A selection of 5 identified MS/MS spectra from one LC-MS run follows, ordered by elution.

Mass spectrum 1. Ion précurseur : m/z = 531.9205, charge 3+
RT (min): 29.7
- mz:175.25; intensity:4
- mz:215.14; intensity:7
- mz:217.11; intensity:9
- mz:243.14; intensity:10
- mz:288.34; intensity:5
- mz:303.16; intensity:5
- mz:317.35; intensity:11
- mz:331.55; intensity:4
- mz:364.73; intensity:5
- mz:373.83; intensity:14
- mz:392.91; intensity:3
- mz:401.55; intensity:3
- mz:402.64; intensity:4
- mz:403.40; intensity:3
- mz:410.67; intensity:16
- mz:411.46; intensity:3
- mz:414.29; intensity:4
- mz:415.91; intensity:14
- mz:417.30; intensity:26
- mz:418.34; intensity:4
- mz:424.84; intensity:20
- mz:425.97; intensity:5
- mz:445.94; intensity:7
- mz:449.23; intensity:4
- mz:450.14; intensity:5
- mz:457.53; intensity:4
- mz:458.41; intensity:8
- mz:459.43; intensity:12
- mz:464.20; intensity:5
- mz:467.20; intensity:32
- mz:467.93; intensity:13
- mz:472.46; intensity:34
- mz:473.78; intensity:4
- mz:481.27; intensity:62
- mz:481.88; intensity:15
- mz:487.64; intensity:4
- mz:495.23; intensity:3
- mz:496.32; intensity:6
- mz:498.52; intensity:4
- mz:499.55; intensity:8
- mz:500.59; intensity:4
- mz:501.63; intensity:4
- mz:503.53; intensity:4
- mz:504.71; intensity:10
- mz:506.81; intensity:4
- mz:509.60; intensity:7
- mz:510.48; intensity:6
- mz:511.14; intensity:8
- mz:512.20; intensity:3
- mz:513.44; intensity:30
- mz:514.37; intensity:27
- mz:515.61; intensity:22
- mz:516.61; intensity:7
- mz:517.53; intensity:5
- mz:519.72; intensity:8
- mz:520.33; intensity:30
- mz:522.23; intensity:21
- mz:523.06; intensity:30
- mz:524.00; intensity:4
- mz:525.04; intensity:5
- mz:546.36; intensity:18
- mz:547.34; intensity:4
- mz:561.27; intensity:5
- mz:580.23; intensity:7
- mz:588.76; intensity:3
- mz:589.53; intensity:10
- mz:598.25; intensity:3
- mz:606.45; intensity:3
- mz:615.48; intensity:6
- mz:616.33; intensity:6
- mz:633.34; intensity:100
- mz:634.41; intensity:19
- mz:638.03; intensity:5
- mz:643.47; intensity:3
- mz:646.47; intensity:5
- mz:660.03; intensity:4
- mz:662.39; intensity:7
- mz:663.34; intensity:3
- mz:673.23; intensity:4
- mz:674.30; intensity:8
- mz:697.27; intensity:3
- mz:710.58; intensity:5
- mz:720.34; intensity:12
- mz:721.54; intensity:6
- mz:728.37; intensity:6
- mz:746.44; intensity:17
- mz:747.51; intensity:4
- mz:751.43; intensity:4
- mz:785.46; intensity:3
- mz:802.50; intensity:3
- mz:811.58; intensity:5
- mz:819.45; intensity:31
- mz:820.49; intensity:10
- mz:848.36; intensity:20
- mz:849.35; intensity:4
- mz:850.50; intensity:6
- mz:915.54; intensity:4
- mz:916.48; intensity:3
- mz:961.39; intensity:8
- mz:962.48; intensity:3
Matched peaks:
- y(1), 175.25
- y(2), 303.16
- y(3), 417.30
- y(4), 546.36
- y(5), 633.34
- y(5)++, 317.35
- y(6), 746.44
- y(6)++, 373.83
- y(7)++, 467.20
- b(5), 561.27
- b(6), 662.39
- b(7), 848.36
- b(7)++, 424.84
- b(8), 961.39
- b(8)++, 481.27
- b(10)++, 589.53
- b(4)-H2O, 414.29
- b(7)-H2O++, 415.91
- b(8)-H2O++, 472.46
- y(3) isotope, 418.34
- y(4) isotope, 547.34
- y(5) isotope, 634.41
- b(6) isotope, 663.34
- y(6) isotope, 747.51
- b(7) isotope, 849.35
- b(8) isotope, 962.48
Possible identities:
#1 AGM[+15.9949]RETWLSENQR 0.99
Mods: oxidation on M3 | Monoisotopic mass: 1592.7365 Da | Explained intensity: 44% | Protein's organism: Magallana gigas

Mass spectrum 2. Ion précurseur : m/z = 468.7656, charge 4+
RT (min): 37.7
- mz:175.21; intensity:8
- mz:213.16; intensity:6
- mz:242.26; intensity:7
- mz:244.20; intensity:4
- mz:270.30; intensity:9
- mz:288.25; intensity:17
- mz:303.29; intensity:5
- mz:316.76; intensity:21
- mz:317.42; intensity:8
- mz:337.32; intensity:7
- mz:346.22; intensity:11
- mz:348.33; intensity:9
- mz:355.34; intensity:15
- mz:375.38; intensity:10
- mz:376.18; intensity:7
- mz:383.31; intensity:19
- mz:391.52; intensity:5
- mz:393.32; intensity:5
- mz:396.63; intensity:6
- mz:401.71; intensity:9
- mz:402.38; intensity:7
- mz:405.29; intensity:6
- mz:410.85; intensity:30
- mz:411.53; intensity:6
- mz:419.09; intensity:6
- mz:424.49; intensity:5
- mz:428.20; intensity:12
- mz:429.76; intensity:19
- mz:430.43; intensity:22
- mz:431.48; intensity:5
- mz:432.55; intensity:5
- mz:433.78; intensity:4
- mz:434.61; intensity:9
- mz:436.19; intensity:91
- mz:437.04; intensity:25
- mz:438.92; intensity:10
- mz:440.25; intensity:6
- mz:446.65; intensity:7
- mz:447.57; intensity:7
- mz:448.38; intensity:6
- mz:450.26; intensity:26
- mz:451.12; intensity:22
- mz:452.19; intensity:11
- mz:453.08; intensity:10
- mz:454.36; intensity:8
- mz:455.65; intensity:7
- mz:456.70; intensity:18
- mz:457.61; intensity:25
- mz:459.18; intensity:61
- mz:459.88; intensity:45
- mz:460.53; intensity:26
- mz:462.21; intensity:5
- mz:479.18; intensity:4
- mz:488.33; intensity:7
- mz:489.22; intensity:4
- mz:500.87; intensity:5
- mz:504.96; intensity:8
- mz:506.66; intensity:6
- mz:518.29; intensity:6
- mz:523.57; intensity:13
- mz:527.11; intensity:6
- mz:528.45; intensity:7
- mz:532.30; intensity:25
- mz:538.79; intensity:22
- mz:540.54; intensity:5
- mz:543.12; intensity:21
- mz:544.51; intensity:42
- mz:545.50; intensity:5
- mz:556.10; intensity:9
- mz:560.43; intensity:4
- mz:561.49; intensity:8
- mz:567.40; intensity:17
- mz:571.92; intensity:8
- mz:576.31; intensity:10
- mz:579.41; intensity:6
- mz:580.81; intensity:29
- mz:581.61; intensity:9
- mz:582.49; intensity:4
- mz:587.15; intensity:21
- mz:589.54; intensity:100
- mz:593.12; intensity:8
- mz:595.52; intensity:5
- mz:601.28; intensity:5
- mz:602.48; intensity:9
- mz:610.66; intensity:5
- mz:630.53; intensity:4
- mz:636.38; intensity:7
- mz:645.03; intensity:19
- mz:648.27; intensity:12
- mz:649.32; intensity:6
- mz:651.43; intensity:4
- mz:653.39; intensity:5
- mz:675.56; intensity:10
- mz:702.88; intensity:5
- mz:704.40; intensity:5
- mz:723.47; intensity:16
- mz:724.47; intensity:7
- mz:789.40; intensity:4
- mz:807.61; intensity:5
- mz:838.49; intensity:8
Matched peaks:
- y(1), 175.21
- y(3), 303.29
- y(7)++, 410.85
- y(9)++, 532.30
- y(10)++, 589.54
- y(11)+++, 436.19
- b(2), 242.26
- b(3), 355.34
- b(5), 567.40
- b(6)++, 348.33
- y(8)-H2O++, 459.18
- b(4)-H2O, 450.26
- y(5) or y(14)+++, 544.51
Possible identities:
#1 IKLLVQNQDEM[+15.9949]LKAGR 0.99
Mods: oxidation on M11 | Monoisotopic mass: 1871.0299 Da | Explained intensity: 34%

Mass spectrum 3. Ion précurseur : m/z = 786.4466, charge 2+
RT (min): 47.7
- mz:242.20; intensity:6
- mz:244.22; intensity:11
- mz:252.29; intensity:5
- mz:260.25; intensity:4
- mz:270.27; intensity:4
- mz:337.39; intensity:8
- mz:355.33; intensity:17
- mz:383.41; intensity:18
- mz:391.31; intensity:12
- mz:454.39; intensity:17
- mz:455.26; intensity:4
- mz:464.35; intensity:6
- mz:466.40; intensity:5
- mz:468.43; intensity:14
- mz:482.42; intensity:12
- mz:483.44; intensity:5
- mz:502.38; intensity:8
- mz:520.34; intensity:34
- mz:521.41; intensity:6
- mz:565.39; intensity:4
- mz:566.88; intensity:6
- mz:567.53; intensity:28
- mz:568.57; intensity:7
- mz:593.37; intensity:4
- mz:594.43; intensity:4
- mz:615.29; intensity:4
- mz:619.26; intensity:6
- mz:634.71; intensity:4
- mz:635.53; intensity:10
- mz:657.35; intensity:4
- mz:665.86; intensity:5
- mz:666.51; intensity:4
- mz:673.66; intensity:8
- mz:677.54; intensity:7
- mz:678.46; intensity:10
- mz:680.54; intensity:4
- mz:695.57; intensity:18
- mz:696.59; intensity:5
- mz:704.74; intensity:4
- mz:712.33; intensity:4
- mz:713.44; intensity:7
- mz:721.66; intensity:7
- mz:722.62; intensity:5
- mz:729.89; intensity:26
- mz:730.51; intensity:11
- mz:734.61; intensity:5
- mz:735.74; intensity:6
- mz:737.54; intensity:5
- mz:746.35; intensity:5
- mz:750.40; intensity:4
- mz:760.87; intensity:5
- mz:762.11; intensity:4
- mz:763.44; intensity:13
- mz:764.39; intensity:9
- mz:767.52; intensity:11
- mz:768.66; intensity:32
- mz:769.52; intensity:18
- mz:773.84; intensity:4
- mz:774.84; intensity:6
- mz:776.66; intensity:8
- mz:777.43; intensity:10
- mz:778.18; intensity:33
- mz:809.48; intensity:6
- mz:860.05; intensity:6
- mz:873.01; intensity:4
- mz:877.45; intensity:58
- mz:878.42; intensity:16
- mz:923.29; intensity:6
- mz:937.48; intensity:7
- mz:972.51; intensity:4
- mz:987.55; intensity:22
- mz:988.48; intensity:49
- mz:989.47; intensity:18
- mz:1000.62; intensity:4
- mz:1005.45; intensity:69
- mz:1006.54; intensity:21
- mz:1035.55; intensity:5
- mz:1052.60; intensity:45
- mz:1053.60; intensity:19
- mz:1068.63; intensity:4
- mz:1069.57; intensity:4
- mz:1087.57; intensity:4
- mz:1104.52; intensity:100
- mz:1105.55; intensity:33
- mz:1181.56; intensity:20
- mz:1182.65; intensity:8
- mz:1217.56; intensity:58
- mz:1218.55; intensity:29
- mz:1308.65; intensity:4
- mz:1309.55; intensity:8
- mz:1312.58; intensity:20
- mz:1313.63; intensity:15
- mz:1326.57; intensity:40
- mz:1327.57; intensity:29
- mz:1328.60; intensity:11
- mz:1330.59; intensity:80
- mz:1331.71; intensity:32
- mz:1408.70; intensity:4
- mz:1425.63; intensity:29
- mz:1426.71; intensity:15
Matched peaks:
- y(2), 260.25
- y(3), 391.31
- y(4), 520.34
- y(5), 635.53
- y(6), 763.44
- y(7), 877.45
- y(8), 1005.45
- y(9), 1104.52
- y(10), 1217.56
- y(11), 1330.59
- y(11)++, 665.86
- y(12)++, 729.89
- b(3), 355.33
- b(4), 468.43
- b(5), 567.53
- b(6), 695.57
- b(7), 809.48
- b(8), 937.48
- b(9), 1052.60
- b(10), 1181.56
- b(11), 1312.58
- b(12), 1425.63
- y(4)-H2O, 502.38
- y(6)-NH3, 746.35
- y(9)-NH3, 1087.57
- b(3)-H2O, 337.39
- b(6)-H2O, 677.54
- b(6)-NH3, 678.46
- b(9)-NH3, 1035.55
- b(12)-NH3, 1408.70
- p-H2O++, 777.43
- y(4) isotope, 521.41
- b(5) isotope, 568.57
- b(6) isotope, 696.59
- y(7) isotope, 878.42
- y(8) isotope, 1006.54
- b(9) isotope, 1053.60
- y(9) isotope, 1105.55
- b(10) isotope, 1182.65
- y(10) isotope, 1218.55
- b(11) isotope, 1313.63
- y(11) isotope, 1331.71
- b(12) isotope, 1426.71
Possible identities:
#1 IKLLVQNQDEMLK 0.99
Mods: none | Monoisotopic mass: 1570.8753 Da | Explained intensity: 63%

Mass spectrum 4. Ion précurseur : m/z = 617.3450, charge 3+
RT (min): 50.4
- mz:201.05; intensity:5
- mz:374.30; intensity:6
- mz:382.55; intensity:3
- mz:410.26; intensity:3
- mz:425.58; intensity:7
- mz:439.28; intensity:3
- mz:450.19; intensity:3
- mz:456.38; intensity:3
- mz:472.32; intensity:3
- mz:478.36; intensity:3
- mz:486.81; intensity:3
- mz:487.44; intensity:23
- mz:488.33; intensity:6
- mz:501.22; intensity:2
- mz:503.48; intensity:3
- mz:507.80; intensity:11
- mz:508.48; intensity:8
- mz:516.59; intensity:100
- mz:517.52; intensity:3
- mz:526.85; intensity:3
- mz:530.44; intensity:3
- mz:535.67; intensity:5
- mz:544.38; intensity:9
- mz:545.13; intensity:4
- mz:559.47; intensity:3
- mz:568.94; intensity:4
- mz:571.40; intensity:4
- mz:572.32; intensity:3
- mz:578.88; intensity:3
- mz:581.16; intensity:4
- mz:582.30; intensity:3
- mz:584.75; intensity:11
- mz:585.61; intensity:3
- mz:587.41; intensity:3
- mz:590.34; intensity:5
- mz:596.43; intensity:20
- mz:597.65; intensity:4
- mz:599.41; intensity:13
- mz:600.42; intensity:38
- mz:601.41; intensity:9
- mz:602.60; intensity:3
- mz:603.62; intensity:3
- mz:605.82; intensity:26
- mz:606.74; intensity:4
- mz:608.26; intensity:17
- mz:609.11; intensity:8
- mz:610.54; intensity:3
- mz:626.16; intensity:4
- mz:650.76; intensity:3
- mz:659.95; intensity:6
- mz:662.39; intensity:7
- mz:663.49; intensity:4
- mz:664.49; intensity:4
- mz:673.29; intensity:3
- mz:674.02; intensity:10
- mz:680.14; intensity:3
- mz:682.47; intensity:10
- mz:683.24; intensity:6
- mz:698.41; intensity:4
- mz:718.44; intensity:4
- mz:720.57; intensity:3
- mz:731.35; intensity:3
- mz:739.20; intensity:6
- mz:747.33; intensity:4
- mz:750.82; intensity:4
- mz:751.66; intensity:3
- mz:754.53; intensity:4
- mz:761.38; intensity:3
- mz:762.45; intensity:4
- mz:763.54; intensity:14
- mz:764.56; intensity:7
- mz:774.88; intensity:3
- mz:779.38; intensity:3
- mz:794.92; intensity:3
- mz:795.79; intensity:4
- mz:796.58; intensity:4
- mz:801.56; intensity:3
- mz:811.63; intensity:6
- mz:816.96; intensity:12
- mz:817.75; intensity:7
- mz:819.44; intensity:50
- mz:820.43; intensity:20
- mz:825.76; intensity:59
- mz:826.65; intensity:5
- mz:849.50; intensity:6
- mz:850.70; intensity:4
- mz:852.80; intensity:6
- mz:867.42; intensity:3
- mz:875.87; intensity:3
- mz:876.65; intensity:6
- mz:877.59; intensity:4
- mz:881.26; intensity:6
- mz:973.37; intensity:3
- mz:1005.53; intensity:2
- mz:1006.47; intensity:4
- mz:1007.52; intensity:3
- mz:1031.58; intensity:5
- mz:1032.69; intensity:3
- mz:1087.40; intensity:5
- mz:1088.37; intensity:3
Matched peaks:
- y(3), 374.30
- y(5), 600.42
- y(6), 763.54
- y(9), 1031.58
- y(9)++, 516.59
- y(14)++, 825.76
- y(15)+++, 584.75
- b(7), 819.44
- b(10)++, 544.38
- b(12)++, 682.47
- y(4) or b(9)++, 487.44
- y(5) isotope, 601.41
- y(6) isotope, 764.56
- b(7) isotope, 820.43
- y(9) isotope, 1032.69
Possible identities:
#1 VTYKPTEPGNYIINIK 0.90
Mods: none | Monoisotopic mass: 1848.9985 Da | Explained intensity: 47%

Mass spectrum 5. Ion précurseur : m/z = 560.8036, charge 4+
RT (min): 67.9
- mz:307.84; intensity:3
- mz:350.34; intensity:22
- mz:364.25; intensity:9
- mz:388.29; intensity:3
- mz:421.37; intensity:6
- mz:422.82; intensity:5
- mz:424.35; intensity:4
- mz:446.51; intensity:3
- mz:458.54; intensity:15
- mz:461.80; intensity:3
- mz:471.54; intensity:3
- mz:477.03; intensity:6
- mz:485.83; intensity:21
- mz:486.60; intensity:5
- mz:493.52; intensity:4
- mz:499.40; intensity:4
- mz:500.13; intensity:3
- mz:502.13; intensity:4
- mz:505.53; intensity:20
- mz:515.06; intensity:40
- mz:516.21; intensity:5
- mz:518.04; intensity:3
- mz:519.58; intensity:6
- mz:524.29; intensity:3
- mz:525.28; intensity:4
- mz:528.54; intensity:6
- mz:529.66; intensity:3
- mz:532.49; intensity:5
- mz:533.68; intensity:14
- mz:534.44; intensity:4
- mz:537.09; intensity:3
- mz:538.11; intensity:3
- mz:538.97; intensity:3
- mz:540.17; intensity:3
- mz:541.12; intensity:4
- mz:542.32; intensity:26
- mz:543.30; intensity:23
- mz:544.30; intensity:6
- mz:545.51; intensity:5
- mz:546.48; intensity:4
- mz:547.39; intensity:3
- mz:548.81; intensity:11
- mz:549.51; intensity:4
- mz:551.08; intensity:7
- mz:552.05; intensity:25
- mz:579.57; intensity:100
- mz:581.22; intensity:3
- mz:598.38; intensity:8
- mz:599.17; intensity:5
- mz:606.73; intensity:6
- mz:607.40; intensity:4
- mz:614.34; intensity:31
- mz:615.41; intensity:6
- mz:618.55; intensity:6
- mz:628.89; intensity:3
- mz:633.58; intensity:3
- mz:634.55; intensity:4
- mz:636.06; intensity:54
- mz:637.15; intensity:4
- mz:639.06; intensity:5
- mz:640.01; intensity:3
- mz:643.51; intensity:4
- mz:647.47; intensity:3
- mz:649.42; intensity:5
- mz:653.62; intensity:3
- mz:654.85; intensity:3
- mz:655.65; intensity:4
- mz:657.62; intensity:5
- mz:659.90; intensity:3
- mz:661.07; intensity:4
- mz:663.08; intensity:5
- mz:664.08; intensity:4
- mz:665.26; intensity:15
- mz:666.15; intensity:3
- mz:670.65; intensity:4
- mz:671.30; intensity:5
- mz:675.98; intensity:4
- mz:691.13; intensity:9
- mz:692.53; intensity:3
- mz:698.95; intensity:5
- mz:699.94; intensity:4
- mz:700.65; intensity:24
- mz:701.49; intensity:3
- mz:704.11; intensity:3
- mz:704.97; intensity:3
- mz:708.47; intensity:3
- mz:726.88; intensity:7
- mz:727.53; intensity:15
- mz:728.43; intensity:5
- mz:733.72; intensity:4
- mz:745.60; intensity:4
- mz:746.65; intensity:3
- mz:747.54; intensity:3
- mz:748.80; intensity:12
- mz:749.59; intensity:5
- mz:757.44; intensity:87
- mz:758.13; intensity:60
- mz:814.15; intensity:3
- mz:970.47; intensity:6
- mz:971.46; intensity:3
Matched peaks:
- y(9)++, 458.54
- y(10)++, 515.06
- y(11)++, 579.57
- y(12)++, 636.06
- y(13)++, 700.65
- y(14)++, 757.44
- y(14)+++, 505.53
- b(4), 499.40
- b(5), 614.34
- b(6), 727.53
- b(6)++, 364.25
- b(8), 970.47
- b(8)++, 485.83
- b(9)++, 542.32
- b(5) isotope, 615.41
- b(6) isotope, 728.43
- b(8) isotope, 971.46
Possible identities:
#1 KLEQDINELEIALDAANRGK 0.99
Mods: none | Monoisotopic mass: 2239.1808 Da | Explained intensity: 49% | Protein's organism: Magallana gigas

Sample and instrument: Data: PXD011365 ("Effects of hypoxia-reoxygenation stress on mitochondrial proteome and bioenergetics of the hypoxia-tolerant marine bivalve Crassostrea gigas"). Sample from Magallana gigas. Digestion protease: trypsin. Ions fragmented via CID. Low-resolution MS/MS; allow 0.5 m/z on fragment masses.